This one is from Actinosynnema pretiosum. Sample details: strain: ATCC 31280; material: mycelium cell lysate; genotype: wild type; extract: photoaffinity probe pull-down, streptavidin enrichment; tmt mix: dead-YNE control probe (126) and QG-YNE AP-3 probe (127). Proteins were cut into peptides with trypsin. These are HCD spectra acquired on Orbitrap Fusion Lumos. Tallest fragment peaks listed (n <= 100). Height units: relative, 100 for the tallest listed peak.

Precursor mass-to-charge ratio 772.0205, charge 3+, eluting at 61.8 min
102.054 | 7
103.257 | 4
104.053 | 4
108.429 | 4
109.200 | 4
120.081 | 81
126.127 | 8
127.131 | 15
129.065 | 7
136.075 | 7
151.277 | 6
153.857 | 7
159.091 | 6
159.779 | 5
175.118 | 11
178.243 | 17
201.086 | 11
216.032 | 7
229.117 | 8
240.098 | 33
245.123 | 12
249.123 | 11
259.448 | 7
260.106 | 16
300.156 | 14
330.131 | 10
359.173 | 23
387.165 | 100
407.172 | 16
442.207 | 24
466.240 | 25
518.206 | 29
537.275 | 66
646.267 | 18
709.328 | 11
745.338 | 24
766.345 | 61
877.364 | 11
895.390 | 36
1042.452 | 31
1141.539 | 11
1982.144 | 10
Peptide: (pyro)-QQFMQVVEAEVFEGGDAGFSR [almost certain]
Mods: cyclisation to pyroglutamate on the N-terminus; Intensity explained: 83%; Bonds covered: 13 of 20; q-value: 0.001; Protein: EF-hand domain-containing protein (KCV87_01120, A0AA45L7K1); Observed mass: 2313.040 Da; Residues the ladder does not order: Q1-Q2, V7-E10, G15-D16, G18-S20
Annotated peaks: 102.05 [Imm-E], 104.05 [Imm-M], 120.08 [Imm-F], 129.07 [int AG], 175.12 [y(1)], 201.09 [int EA], 229.12 [int VE], 240.10 [b(2)], 245.12 [y(2)-NH3], 260.11 [int MQ], 300.16 [int VEA], 330.13 [int EAE], 359.17 [a(3)], 387.17 [b(3)], 407.17 [int QFM], 466.24 [y(4)], 518.21 [b(4)], 537.28 [y(5)], 646.27 [b(5)], 709.33 [y(7)], 745.34 [b(6)], 766.35 [y(8)], 877.36 [y(9)-H2O], 895.39 [y(9)], 1042.45 [y(10)], 1141.54 [y(11)]